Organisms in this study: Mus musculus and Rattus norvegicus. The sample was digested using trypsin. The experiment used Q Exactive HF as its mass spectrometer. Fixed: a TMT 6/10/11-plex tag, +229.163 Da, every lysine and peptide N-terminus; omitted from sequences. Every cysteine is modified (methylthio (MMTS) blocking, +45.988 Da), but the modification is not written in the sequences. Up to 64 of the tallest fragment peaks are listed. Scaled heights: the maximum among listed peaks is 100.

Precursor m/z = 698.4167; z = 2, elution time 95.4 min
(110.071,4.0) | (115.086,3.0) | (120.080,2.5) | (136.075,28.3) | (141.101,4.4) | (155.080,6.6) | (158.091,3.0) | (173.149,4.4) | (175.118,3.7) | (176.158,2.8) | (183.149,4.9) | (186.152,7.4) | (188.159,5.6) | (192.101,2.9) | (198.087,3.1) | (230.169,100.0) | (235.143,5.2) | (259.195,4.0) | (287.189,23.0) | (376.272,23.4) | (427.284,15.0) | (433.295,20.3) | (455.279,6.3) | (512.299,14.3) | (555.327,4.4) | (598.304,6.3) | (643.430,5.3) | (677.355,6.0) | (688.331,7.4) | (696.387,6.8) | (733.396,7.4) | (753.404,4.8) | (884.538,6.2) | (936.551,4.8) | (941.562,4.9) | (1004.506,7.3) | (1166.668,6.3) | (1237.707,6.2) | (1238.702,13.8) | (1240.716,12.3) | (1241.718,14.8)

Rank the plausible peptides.
GPAGPSGPIGK, probability 99%

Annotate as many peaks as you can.
230.169 whole tag | 259.195 a1 | 287.189 b1 | 376.272 y1 | 427.284 a3 | 433.295 y2 | 455.279 b3 | 512.299 b4 | 555.327 y10++ | 643.430 y4 | 696.387 b6 | 753.404 b7 | 884.538 y7 | 941.562 y8

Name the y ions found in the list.
y1, y2, y4, y7, y8 and y10.